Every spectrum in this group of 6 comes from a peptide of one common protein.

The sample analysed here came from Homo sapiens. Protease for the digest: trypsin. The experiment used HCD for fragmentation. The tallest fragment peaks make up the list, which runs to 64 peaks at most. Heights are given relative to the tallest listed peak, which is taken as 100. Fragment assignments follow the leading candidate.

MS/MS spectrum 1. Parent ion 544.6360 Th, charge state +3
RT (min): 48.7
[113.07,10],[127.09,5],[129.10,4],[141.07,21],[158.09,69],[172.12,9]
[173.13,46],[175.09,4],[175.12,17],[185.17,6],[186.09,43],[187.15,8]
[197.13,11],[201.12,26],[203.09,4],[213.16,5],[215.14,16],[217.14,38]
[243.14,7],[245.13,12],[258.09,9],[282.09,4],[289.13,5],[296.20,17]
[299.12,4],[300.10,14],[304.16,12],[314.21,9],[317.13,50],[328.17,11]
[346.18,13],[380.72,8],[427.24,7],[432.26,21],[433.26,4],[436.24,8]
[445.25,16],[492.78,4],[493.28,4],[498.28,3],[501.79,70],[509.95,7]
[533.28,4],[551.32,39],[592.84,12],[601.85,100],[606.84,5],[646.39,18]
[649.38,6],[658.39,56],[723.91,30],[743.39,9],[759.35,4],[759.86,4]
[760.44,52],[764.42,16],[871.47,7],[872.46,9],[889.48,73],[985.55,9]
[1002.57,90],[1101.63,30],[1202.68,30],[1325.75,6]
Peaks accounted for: 175.12 (y(1)); 304.16 (y(2)); 432.26 (y(3)); 646.39 (y(5)); 760.44 (y(6)); 380.72 (y(6)²⁺); 889.48 (y(7)); 445.25 (y(7)²⁺); 1002.57 (y(8)); 501.79 (y(8)²⁺); 1101.63 (y(9)); 551.32 (y(9)²⁺); 1202.68 (y(10)); 601.85 (y(10)²⁺); 658.39 (y(11)²⁺); 723.91 (y(12)²⁺); 186.09 (b(2)); 317.13 (b(3)); 872.46 (b(8)); 871.47 (y(7)-H2O); 436.24 (y(7)-H2O²⁺); 985.55 (y(8)-NH3); 492.78 (y(8)-H2O²⁺); 493.28 (y(8)-NH3²⁺); 592.84 (y(10)-H2O²⁺); 649.38 (y(11)-H2O²⁺); 299.12 (b(3)-H2O); 300.10 (b(3)-NH3); 158.09 (a(2)); 289.13 (a(3)); 173.13 (internal TV-CO); 175.09 (internal AM-CO); 185.17 (internal VL-CO); 187.15 (internal IT-CO); 197.13 (internal IT-H2O); 201.12 (internal TV); 203.09 (internal AM); 213.16 (internal VL); 215.14 (internal IT); 217.14 (internal MI-CO); 243.14 (internal LE); 245.13 (internal MI); 296.20 (internal ITV-H2O); 314.21 (internal ITV); 328.17 (internal MIT-H2O); 346.18 (internal MIT)
Candidates: {"NAMITVLENTIKER": "99%"}

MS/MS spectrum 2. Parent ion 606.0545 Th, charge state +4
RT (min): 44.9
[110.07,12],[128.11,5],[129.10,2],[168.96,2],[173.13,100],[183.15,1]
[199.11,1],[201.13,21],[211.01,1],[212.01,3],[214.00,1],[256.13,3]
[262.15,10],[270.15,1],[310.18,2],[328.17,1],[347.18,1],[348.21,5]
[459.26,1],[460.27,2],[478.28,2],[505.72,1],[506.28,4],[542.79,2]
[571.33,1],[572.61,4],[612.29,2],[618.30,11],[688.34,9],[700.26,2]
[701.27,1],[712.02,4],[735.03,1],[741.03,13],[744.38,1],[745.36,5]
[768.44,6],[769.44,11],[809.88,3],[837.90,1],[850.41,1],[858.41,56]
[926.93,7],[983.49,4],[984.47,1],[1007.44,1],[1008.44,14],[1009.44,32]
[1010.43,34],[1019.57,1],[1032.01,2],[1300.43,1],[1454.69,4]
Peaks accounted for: 262.15 (y(2)); 542.79 (y(9)²⁺); 745.36 (y(12)²⁺); 809.88 (y(13)²⁺); 858.41 (y(14)²⁺); 572.61 (y(14)³⁺); 926.93 (y(15)²⁺); 618.30 (y(15)³⁺); 983.49 (y(16)²⁺); 1032.01 (y(17)²⁺); 688.34 (y(17)³⁺); 712.02 (y(18)³⁺); 741.03 (y(19)³⁺); 201.13 (b(2)); 270.15 (b(3)-H2O); 173.13 (a(2)); 256.13 (internal SAP); 348.21 (internal PLH); 110.07 (immonium H)
Candidates: {"SLSAPLHPEFEEVYRFGAESR": "99%"}

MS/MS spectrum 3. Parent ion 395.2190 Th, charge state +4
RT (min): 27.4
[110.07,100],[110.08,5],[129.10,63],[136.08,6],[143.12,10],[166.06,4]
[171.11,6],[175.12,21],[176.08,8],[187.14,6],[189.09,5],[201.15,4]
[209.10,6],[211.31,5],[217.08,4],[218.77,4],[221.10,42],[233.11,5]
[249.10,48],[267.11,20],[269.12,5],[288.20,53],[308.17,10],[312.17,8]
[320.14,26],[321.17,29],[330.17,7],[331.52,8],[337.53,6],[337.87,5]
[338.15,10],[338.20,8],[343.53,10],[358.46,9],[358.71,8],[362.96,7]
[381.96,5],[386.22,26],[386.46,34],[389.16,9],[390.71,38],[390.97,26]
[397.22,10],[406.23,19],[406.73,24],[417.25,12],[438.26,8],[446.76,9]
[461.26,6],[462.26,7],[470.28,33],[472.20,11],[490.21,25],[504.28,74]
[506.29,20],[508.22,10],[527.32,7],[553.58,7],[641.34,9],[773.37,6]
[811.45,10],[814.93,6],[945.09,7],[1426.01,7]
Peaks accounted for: 175.12 (y(1)); 288.20 (y(2)); 417.25 (y(3)); 504.28 (y(4)); 641.34 (y(5)); 321.17 (y(5)²⁺); 811.45 (y(7)); 406.23 (y(7)²⁺); 470.28 (y(8)²⁺); 362.96 (y(13)⁴⁺); 267.11 (b(2)); 338.15 (b(3)); 312.17 (y(5)-H2O²⁺); 397.22 (y(7)-H2O²⁺); 249.10 (b(2)-H2O); 320.14 (b(3)-H2O); 508.22 (b(5)-H2O); 390.71 (p-H2O⁴⁺); 390.97 (p-NH3⁴⁺); 143.12 (internal GL-CO); 171.11 (internal GL); 189.09 (internal ST); 209.10 (internal HA); 217.08 (internal SE); 308.17 (internal GLH); 330.17 (internal SEI); 110.07 (immonium H)
Candidates: {"EHASTLKGLHSEIR": "99%"}

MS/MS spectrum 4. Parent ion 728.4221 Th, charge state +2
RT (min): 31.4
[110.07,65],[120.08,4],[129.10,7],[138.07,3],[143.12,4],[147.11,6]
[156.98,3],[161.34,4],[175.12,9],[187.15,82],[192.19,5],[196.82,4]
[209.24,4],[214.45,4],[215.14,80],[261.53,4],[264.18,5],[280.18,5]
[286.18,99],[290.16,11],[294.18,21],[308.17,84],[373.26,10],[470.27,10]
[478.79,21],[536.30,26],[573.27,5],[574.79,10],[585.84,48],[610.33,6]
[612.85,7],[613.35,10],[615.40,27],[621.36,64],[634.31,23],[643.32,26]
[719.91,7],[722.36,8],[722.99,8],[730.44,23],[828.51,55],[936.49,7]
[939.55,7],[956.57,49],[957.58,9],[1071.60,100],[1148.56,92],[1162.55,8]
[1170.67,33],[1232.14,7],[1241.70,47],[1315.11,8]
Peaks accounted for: 175.12 (y(1)); 373.26 (y(3)); 615.40 (y(6)); 828.51 (y(8)); 956.57 (y(9)); 478.79 (y(9)²⁺); 1071.60 (y(10)); 536.30 (y(10)²⁺); 1170.67 (y(11)); 585.84 (y(11)²⁺); 1241.70 (y(12)); 621.36 (y(12)²⁺); 215.14 (b(2)); 286.18 (b(3)); 939.55 (y(9)-NH3); 470.27 (y(9)-NH3²⁺); 612.85 (y(12)-NH3²⁺); 610.33 (b(6)-H2O); 187.15 (a(2)); 719.91 (p-NH3²⁺); 613.35 (y(12)-NH3²⁺ isotope)
Candidates: {"TLAVDQVNGGKVVR": "99%"}

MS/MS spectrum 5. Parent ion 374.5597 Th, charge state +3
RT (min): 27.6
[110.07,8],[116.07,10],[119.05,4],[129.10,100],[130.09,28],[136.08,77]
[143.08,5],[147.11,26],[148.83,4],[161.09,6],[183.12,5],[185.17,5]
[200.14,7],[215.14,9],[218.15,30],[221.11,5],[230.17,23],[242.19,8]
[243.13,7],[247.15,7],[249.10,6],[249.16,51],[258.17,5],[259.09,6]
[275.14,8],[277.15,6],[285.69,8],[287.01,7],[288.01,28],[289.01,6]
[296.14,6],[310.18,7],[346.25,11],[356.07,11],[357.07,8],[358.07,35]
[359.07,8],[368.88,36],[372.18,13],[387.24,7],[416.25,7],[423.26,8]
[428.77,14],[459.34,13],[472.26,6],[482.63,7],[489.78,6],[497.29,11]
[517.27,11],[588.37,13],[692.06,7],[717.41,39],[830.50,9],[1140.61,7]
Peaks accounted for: 147.11 (y(1)); 218.15 (y(2)); 346.25 (y(3)); 459.34 (y(4)); 230.17 (y(4)²⁺); 588.37 (y(5)); 717.41 (y(6)); 830.50 (y(7)); 497.29 (y(8)²⁺); 129.10 (y(1)-H2O); 130.09 (y(1)-NH3); 200.14 (y(2)-H2O); 285.69 (y(5)-H2O²⁺); 275.14 (b(2)-NH3); 387.24 (b(3)-H2O); 517.27 (b(4)-NH3); 368.88 (p-NH3³⁺); 215.14 (internal LE-CO); 242.19 (internal LK); 243.13 (internal LE); 249.16 (internal YL-CO); 259.09 (internal EE); 277.15 (internal YL); 372.18 (internal LEE); 136.08 (immonium Y)
Candidates: {"KYLEELKAK": "99%"}

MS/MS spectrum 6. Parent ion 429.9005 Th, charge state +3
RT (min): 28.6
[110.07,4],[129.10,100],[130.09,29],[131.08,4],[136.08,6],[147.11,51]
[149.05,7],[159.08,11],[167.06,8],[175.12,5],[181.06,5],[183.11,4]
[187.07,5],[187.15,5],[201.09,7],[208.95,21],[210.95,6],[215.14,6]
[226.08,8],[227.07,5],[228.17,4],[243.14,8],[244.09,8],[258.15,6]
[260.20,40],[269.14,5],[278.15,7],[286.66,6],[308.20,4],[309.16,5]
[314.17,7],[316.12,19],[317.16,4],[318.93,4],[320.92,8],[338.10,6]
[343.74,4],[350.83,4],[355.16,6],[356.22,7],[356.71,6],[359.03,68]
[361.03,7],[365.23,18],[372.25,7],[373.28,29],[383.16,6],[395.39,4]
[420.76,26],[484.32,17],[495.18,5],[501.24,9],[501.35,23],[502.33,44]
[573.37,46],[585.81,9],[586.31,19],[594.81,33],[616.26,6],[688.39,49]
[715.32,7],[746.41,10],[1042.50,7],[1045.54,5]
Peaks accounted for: 147.11 (y(1)); 260.20 (y(2)); 373.28 (y(3)); 187.15 (y(3)²⁺); 502.33 (y(4)); 573.37 (y(5)); 688.39 (y(6)); 594.81 (y(10)²⁺); 228.17 (b(2)); 129.10 (y(1)-H2O); 130.09 (y(1)-NH3); 484.32 (y(4)-H2O); 585.81 (y(10)-H2O²⁺); 586.31 (y(10)-NH3²⁺); 159.08 (internal N[Deamidated]A-CO); 187.07 (internal N[Deamidated]A); 201.09 (internal AE); 215.14 (internal EL-CO); 226.08 (internal EN-H2O); 243.14 (internal EL); 244.09 (internal EN); 258.15 (internal KE); 314.17 (internal AEL); 316.12 (internal EN[Deamidated]A); 356.22 (internal ELL); 501.24 (internal KENE)
Candidates: {"VKENEN[Deamidated]AELLK": "95%", "VKEN[Deamidated]ENAELLK": "5%"}
Positional isomers that this scan does not fully resolve.

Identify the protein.
Coiled-coil domain-containing protein 92 (CCDC92, Q53HC0).

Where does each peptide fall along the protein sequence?
EHASTLKGLHSEIR (40-53), VKENENAELLK (97-107), NAMITVLENTIKER (113-126), KYLEELKAK (129-137), SLSAPLHPEFEEVYRFGAESR (209-229), TLAVDQVNGGKVVR (309-322).

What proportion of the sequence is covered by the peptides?
Out of 331 residues, 83; that is 25%.